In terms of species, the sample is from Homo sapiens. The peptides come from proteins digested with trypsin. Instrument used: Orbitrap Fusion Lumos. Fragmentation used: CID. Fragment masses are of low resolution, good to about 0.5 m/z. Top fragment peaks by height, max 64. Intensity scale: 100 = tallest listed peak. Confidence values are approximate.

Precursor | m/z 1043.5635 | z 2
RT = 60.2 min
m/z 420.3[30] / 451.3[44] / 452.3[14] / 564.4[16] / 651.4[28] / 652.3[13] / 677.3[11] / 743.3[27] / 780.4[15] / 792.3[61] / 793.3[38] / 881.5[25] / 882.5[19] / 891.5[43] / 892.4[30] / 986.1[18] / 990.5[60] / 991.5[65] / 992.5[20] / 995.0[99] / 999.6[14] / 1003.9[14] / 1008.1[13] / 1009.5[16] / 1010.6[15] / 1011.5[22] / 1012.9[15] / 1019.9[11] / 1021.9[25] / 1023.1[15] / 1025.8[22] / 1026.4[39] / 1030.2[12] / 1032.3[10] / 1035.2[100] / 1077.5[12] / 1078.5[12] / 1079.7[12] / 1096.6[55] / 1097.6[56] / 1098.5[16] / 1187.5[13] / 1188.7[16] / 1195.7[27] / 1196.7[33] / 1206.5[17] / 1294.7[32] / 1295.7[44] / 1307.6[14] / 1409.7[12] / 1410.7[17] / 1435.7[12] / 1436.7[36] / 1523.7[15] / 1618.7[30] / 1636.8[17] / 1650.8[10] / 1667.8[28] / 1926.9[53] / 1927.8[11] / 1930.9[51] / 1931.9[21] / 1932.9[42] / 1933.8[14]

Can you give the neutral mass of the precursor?
In daltons, 2085.112, from (m/z − 1.00728) × 2.

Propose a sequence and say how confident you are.
* (+304.21)-DQEDVVSQTESLK(+304.21): 99%

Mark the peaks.
420.3,b1+
451.3,y1+
452.3,y1+ isotope
564.4,y2+
651.4,y3+
652.3,y3+ isotope
677.3,b3+
780.4,y4+
792.3,b4+
793.3,b4+ isotope
881.5,y5+
891.5,b5+
892.4,b5+ isotope
990.5,b6+
1009.5,y6+
1077.5,b7+
1096.6,y7+
1187.5,b8-H2O+
1195.7,y8+
1294.7,y9+
1409.7,y10+
1435.7,b10+
1618.7,b12-NH3+